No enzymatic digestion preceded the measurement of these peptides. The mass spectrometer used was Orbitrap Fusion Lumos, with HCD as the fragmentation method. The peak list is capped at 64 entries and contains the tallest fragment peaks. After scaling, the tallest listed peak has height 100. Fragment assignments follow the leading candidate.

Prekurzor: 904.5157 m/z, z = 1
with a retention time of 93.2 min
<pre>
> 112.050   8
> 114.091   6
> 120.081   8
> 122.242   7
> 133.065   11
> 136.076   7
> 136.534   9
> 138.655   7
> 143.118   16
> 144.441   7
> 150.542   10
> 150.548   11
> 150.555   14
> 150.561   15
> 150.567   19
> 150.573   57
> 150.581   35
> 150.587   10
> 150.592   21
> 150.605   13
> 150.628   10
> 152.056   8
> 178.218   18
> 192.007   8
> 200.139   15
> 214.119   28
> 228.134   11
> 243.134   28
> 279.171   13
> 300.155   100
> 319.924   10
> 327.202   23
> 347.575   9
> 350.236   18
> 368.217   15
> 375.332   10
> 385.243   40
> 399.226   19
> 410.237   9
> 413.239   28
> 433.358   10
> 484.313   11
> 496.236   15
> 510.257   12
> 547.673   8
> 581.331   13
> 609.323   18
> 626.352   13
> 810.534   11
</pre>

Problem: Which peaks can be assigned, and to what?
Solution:
ion	m/z
y2 +IF	279.171
b2 +LE	243.134
b3 +G	300.155
b4 +I	413.239
b6 +VN	626.352
b6-17	609.323
a4	385.243
int IVN	327.202
int EGIV	399.226
imm. F	120.081

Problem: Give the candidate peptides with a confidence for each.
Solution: LEGIVNIF, very strong

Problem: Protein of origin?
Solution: Protein S100-A12 (S100A12, P80511), residues 8 to 15.

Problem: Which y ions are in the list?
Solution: y2.

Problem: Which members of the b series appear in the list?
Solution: b2, b3, b4 and b6.